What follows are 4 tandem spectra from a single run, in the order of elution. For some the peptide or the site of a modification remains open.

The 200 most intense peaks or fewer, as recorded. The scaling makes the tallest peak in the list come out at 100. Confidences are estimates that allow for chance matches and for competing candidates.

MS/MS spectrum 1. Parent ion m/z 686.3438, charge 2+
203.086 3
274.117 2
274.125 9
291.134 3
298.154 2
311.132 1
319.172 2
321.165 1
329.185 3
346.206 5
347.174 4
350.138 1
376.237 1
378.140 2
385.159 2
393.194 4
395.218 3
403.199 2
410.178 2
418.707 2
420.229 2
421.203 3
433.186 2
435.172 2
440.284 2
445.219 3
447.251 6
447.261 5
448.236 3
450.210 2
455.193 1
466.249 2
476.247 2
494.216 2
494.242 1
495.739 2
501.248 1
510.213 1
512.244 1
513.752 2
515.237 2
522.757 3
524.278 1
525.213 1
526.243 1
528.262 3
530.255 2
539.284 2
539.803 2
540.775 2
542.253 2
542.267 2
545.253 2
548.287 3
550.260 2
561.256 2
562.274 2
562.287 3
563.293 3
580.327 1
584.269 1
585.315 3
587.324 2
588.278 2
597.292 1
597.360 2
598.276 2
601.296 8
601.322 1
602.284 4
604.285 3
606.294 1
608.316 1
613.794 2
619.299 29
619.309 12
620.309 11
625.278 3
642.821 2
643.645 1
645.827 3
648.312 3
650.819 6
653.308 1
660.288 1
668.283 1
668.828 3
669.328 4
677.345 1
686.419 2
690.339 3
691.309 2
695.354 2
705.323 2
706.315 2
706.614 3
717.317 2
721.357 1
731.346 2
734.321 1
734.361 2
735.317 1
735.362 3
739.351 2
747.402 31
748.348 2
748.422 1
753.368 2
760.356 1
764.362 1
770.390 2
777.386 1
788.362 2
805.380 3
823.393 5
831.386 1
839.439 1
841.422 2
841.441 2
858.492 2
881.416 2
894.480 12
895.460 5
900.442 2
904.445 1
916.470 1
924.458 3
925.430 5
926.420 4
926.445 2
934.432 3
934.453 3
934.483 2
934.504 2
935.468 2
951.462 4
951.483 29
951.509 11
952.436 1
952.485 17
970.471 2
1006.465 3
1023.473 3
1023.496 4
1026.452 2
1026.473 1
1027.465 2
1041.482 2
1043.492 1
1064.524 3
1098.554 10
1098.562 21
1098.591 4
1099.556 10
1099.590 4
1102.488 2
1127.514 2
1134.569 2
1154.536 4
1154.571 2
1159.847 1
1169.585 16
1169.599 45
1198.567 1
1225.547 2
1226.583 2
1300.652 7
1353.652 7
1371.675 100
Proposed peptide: AMAFGFKGDTQAK - very high, 99%
PTMs: none | Explained intensity: 50% | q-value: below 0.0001
Ion assignments: precursor = 1371.675 | y11 = 1169.599 | y7 = 747.402 | y9 = 951.483 | y9+i = 952.485 | y8 = 894.480 | y6 = 619.309 | y10 = 1098.554 | y10+i = 1099.556 | b3 = 274.125 | y6-H2O = 601.296 | y12 = 1300.652 | y12(2+) = 650.819 | y3 = 346.206 | y4 = 447.261 | b9 = 925.430 | b11 = 1154.536 | y6-NH3 = 602.284 | b6 = 625.278 | b7-H2O = 735.362 | b12-H2O(2+) = 604.285 | y9-NH3 = 934.453 | y3-NH3 = 329.185 | y11(2+) = 585.315 | b2 = 203.086 | y5 = 562.287 | y10-H2O(2+) = 540.775 | b7 = 753.368 | b12 = 1225.547 | b10 = 1026.452 | b10+i = 1027.465 | y9(2+) = 476.247 | y5-NH3 = 545.253 | precursor-H2O(2+) = 677.345 | a6 = 597.292

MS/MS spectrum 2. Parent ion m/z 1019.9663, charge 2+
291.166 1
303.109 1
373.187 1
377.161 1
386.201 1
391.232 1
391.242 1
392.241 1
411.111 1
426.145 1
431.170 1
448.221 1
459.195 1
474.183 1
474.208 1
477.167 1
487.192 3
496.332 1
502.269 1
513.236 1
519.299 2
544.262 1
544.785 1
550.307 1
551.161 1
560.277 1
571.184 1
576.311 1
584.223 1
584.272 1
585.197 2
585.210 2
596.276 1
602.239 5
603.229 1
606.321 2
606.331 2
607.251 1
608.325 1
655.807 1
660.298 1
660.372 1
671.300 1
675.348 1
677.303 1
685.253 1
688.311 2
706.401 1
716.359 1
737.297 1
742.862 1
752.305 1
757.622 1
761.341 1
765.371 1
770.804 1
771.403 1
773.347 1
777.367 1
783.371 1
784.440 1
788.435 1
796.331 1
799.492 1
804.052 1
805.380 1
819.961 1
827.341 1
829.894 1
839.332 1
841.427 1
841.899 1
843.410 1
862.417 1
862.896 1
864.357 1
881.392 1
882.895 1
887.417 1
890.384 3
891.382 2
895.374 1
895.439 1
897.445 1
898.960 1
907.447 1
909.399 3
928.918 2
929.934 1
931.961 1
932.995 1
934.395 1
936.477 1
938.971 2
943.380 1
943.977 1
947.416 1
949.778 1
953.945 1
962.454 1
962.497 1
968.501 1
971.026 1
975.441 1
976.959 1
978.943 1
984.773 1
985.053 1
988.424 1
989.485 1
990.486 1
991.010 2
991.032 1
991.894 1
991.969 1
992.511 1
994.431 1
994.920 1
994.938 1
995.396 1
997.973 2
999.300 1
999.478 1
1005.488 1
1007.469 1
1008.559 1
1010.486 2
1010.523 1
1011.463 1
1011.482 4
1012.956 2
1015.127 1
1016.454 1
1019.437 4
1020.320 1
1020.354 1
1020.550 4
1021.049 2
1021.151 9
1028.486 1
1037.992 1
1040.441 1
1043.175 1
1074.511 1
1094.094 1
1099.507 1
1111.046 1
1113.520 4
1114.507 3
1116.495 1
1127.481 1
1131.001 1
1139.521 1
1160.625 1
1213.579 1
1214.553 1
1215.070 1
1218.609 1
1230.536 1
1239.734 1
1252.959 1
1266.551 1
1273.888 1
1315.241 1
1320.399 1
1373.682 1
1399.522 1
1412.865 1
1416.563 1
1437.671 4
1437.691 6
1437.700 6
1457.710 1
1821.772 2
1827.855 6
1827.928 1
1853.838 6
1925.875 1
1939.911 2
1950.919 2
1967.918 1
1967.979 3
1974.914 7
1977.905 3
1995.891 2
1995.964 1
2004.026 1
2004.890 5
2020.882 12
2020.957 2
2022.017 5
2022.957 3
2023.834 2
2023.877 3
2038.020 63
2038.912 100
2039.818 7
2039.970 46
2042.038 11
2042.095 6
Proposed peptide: GQMGNNPQVNM(+15.99)M(+15.99)VSQMLK - high, 90%
PTMs: oxidation on M11 and oxidation on M12 | Explained intensity: 7% | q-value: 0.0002
Ion assignments: y12 = 1437.691 | y16 = 1853.838 | b6 = 602.239 | y9 = 1113.520 | b9-NH3 = 909.399 | b6-NH3 = 585.210 | y4 = 519.299 | y5 = 606.331 | b8 = 827.341 | precursor-NH3(2+) = 1011.463 | y7-CH4SO = 788.435 | y3 = 391.242 | b13-NH3 = 1416.563 | y4-NH3 = 502.269 | b6-H2O = 584.223 | y8 = 999.478

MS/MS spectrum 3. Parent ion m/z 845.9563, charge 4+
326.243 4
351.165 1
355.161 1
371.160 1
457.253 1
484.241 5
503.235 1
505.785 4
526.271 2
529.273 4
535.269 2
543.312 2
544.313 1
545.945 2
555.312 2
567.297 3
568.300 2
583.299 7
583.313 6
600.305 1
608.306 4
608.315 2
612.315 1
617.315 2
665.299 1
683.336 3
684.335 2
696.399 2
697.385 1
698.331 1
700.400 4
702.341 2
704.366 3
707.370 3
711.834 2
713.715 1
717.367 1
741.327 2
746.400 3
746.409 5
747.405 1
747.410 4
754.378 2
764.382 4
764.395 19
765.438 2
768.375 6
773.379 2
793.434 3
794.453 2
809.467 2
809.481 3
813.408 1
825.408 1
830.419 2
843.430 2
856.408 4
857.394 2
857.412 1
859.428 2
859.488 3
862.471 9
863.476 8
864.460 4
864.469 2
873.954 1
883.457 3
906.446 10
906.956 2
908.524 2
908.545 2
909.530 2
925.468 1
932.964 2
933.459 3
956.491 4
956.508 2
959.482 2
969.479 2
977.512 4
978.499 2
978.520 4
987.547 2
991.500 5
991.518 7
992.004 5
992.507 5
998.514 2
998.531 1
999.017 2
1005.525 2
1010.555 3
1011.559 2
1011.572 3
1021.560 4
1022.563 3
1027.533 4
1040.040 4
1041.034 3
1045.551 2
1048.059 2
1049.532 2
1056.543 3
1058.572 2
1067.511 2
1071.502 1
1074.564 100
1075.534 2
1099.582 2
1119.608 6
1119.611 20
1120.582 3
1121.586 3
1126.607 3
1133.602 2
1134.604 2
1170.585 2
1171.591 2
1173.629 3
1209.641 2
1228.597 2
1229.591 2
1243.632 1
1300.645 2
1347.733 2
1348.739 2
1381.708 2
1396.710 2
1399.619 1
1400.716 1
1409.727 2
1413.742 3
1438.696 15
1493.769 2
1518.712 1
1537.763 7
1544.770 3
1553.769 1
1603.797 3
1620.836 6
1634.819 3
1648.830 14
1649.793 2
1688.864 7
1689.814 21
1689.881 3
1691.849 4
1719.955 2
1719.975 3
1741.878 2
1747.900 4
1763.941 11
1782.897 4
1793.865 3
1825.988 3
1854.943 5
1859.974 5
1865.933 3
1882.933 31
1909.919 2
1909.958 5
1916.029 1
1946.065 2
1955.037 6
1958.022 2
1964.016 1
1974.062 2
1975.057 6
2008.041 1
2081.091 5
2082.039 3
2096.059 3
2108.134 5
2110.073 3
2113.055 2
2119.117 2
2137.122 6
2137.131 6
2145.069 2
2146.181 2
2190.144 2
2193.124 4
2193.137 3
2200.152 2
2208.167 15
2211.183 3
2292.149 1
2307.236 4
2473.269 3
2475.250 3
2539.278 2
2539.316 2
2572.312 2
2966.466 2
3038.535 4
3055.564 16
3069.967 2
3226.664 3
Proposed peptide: LLVPGSELVGTDPNTRNPIYAVPNVGVM(+15.99)SGIGK - high, 90%
PTMs: oxidation on M28 | Explained intensity: 33% | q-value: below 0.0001
Ion assignments: y11 = 1074.564 | y8 = 764.395 | y30 = 3055.564 | b21 = 2208.167 | b17 = 1763.941 | internal PNTRN = 583.299 | internal PGSELV = 583.313 | b20 = 2137.131 | internal PGSEL = 484.241 | b3 = 326.243 | y11-NH3(2+) = 529.273 | y6 = 608.306 | y30-NH3 = 3038.535 | y8-CH4SO = 700.400 | y10 = 977.512 | b22 = 2307.236 | y10+i = 978.520 | y12 = 1173.629 | y14(2+) = 704.366 | y11-H2O = 1056.543 | y24 = 2473.269 | y7 = 707.370 | b8 = 809.481 | y8-H2O = 746.400 | b9 = 908.545 | a19 = 1946.065 | b15 = 1493.769 | b19 = 1974.062 | y24-NH3(2+) = 1228.597 | b7 = 696.399 | b20-H2O = 2119.117 | y21 = 2200.152 | b19(2+) = 987.547 | y25 = 2572.312 | b21-H2O = 2190.144 | y10-H2O = 959.482 | b17-NH3(2+) = 873.954 | y6-CH4SO = 544.313 | y8-H2O+i = 747.405
Probable second peptide in the scan: IELSSSPQTEINLPYITATATGPK, charge 3, m/z 844.45; its peaks: b6 = 617.315 | y8 = 746.409 | y9 = 859.488 | y11 = 1119.608 | b18 = 1958.022

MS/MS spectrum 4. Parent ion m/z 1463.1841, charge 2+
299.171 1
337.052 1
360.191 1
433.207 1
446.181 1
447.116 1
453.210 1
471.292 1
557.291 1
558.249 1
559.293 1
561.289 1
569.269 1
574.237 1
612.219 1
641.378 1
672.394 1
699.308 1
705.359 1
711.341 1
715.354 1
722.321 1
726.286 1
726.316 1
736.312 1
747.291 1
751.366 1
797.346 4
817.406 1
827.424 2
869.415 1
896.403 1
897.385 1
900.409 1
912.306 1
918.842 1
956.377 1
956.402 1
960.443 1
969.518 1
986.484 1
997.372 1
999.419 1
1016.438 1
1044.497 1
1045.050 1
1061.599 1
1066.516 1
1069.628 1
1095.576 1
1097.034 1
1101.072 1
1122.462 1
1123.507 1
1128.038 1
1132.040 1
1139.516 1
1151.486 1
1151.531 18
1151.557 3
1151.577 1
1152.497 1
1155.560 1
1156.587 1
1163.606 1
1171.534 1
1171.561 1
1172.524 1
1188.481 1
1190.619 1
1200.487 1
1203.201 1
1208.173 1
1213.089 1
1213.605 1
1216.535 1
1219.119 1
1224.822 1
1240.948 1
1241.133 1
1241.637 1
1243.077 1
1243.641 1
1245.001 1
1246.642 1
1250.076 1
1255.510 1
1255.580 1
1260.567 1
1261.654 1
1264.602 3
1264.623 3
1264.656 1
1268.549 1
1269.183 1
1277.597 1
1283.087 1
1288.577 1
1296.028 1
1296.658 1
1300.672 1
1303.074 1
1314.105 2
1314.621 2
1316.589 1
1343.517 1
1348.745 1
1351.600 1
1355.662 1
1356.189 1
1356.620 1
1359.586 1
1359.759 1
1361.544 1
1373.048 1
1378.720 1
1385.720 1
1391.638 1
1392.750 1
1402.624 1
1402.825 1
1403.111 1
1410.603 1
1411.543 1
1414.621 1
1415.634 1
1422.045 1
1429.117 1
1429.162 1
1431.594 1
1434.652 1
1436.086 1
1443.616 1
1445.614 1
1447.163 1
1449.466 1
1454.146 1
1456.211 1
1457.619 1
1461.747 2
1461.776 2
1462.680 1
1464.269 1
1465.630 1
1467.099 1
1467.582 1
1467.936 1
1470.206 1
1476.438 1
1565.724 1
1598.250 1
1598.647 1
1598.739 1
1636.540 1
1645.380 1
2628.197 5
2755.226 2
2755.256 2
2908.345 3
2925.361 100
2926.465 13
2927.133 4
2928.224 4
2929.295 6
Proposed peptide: VAQPYSSYQDFDFIIPVGTAGDTYDR - low, 60%
Ion assignments: precursor = 2925.361 | y11 = 1151.531 | y7 = 797.346 | y12 = 1264.623 | y23(2+) = 1314.105 | y24 = 2755.256 | b5 = 559.293 | b3 = 299.171 | b10 = 1139.516 | y3 = 453.210 | y6 = 726.316

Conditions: The sample is from Chryseobacterium nematophagum. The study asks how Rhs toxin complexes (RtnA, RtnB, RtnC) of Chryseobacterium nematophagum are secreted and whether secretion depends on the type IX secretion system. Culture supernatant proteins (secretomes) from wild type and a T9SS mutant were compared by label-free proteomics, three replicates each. Cleavage enzyme: trypsin. Instrument used: timsTOF HT.